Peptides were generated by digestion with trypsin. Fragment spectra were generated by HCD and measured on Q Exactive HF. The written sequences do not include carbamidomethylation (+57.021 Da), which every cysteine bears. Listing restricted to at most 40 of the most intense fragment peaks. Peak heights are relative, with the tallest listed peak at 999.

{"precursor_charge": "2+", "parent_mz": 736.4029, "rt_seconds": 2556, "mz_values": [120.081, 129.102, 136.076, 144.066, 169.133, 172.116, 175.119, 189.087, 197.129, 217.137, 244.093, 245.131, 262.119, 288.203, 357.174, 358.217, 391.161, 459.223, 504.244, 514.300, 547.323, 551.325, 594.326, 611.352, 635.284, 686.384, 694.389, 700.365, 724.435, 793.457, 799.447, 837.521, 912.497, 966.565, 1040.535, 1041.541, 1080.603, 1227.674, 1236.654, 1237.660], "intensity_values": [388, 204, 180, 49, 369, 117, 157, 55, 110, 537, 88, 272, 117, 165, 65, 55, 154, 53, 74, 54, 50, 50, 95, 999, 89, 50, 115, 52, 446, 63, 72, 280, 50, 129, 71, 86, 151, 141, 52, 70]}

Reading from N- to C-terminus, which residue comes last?
R, that is, arginine.

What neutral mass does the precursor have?
The value is 1470.791 Da, the product of (m/z − 1.00728) and 2.

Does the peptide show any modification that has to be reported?
Nope.

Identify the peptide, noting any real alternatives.
- MIFNEILPPEIR | 0.99

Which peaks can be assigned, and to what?
611.352 [y5] | 217.137 [a2] | 724.435 [y6] | 120.081 [imm. F] | 837.521 [y7] | 245.131 [b2] | 288.203 [y2] | 175.119 [y1] | 391.161 [int(FNE)] | 1080.603 [y9] | 1227.674 [y10] | 966.565 [y8] | 262.119 [int(FN)] | 594.326 [y5-NH3] | 635.284 [b5] | 244.093 [int(NE)] | 504.244 [int(IFNE)] | 514.300 [y4]